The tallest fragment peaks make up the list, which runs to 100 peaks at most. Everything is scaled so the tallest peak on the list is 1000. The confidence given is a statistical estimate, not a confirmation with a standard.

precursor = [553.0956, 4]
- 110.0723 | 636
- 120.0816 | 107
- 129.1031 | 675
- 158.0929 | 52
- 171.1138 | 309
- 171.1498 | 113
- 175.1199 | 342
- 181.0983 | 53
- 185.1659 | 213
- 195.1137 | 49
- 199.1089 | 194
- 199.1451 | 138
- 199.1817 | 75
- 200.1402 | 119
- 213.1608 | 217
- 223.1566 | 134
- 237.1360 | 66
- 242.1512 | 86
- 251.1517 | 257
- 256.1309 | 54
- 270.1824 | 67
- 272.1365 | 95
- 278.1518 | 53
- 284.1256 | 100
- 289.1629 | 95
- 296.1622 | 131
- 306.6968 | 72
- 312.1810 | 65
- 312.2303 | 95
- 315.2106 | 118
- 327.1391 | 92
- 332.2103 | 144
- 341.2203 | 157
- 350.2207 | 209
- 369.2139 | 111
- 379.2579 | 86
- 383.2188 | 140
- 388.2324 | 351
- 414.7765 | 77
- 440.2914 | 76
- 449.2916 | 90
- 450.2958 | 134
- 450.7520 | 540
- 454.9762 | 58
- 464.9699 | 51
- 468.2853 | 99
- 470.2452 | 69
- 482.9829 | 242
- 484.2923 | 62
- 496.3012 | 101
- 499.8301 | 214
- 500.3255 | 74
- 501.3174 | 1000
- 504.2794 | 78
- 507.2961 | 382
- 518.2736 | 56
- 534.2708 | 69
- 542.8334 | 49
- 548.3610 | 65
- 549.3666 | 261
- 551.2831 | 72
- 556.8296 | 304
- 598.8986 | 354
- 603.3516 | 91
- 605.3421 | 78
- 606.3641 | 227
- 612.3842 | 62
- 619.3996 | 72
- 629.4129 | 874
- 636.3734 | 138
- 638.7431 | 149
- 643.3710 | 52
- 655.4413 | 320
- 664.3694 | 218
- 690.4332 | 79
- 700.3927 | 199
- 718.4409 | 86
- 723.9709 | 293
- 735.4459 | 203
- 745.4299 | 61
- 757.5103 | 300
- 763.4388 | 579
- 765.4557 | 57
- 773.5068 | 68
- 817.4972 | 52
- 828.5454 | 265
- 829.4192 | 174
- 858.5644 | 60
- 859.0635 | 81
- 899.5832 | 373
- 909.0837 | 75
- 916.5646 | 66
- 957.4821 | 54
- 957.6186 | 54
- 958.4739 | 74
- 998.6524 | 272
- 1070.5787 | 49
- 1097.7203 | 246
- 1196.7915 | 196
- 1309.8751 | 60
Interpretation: PPTPTGLVHLVVVAAKKLVNR (very strong)
Elemental formula: C102H177N29O25
Backbone bonds with an ion: 19 of 20
Species: Homo sapiens
Neutral mass: 2208.353 Da
Order not fixed by the main ion series: none
Peak labels:
y4+ 501.3174
y5+ 629.4129
immonium H 110.0723
b8+ 763.4388
b9++ 450.7520
b10++ 507.2961
y8+ 899.5832
y11++ 598.8986
y3+ 388.2324
y1+ 175.1199
y12++ 655.4413
internal GL 171.1138
b11++ 556.8296
y6+ 757.5103
y13++ 723.9709
y9+ 998.6524
y7+ 828.5454
y10++ 549.3666
internal HL 251.1517
y10+ 1097.7203
y13+++ 482.9829
b12++ 606.3641
b7+ 664.3694
internal LV 213.1608
y9++ 499.8301
internal LV-CO 185.1659
internal LVH 350.2207
a8+ 735.4459
y11+ 1196.7915
internal PT 199.1089
internal VVAA 341.2203
y18+++ 638.7431
a7+ 636.3734
internal VV 199.1451
y8++ 450.2958
internal HL-CO 223.1566
b3+ 296.1622
internal AK 200.1402
y5++ 315.2106
internal VV-CO 171.1498
internal PTGL 369.2139
internal PTGLV 468.2853
y2-NH3+ 272.1365
y2+ 289.1629
internal LVV 312.2303
internal VHLV 449.2916
internal VAA 242.1512
y6++ 379.2579
y16++ M+1 859.0635
internal PTGLVH 605.3421
y7++ 414.7765
y17++ 909.0837
b6+ 551.2831
y5-NH3++ 306.6968
y14++ 773.5068
internal GLV 270.1824
internal VH 237.1360
y4-NH3+ 484.2923
y5-NH3+ 612.3842
b8-H2O+ 745.4299
y12+ 1309.8751
y16++ 858.5644
internal PTG 256.1309
y18++ 957.6186
b3-H2O+ 278.1518
internal PT-H2O 181.0983
y1-NH3+ 158.0929
b2+ 195.1137

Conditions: Organism(s): Homo sapiens. Fragmentation was carried out by HCD.